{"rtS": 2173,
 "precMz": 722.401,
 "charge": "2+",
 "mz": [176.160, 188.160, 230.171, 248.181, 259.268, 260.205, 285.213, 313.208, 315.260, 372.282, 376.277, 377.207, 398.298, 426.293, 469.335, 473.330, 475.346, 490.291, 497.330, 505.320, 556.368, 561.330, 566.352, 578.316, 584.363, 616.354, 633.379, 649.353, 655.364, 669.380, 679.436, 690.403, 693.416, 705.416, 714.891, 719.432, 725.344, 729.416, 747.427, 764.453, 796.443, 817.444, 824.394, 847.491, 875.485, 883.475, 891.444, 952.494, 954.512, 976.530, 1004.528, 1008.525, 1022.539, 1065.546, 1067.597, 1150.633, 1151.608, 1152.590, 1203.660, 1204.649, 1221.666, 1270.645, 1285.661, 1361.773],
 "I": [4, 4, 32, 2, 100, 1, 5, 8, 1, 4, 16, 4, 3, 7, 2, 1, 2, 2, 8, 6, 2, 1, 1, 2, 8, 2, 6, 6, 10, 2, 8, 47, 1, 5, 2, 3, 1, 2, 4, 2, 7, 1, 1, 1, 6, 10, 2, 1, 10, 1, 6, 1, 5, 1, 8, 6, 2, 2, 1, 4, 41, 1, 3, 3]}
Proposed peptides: {"[+229.1629]-M[+15.9949]LASYQEK[+229.1629]": "confident, 99%"}
Chemical formula: C58[13C]8H108N12[15N]2O19S
Theoretical neutral mass: 1442.7845 Da
Bonds covered: 7 of 7
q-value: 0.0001
Source protein: Chaperone protein HtpG (htpG, P46208)
Protein's organism: Bacillus subtilis
Residues whose order the peaks leave open: none
Assignments: 230.171 tag ion; 376.277 y1; 377.207 b1; 426.293 b2-CH4SO; 490.291 b2; 497.330 b3-CH4SO; 505.320 y2; 561.330 b3; 584.363 b4-CH4SO; 616.354 y3-NH3; 633.379 y3; 690.403 precursor-CH4SO 2+; 747.427 b5-CH4SO; 796.443 y4; 875.485 b6-CH4SO; 883.475 y5; 954.512 y6; 1004.528 b7-CH4SO; 1067.597 y7

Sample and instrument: Species of origin: Bacillus subtilis PY79. Experimental condition: strain: PY79; material: mature spores; extract: high pH reversed-phase peptide fraction; fraction: 3. Digest: trypsin. Which instrument? Orbitrap Fusion.